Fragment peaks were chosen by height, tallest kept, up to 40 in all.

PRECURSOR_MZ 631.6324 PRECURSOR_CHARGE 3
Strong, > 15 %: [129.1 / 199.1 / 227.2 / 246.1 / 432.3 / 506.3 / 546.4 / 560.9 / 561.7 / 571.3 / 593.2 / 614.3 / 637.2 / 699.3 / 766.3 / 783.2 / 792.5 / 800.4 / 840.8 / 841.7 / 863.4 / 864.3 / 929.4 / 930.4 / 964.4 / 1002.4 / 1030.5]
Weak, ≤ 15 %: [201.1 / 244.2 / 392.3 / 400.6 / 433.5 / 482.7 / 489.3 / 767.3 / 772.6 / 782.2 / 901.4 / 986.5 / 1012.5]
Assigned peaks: 246.1 y2+, 506.3 y4+, 637.2 y5+, 766.3 y6+, 863.4 y7+, 432.3 y7++, 964.4 y8+, 482.7 y8++, 571.3 b5+, 699.3 b6+, 800.4 b7+, 400.6 b7++, 929.4 b8+, 1030.5 b9+, 489.3 y4-NH3+, 767.3 y6+ isotope, 864.3 y7+ isotope, 930.4 b8+ isotope
Interpretation: VSRVEQTETPEMMEAR - 99%
Mods: none
Explained intensity: 60%
Residues whose order the peaks leave open: V1-E5, M13-E14, A15-R16

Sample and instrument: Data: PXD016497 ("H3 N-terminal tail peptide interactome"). Species: Xenopus laevis. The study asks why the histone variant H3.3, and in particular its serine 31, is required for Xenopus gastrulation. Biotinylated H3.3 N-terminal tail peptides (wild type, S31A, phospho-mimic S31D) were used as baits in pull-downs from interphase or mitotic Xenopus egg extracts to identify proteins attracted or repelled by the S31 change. Conditions of this sample: material: egg extract; extract: biotinylated H3.3 N-terminal tail peptide pull-down, streptavidin beads. Proteolysis: trypsin. Measured on Orbitrap Fusion (HCD). Fragment masses are of low resolution, good to about 0.5 m/z.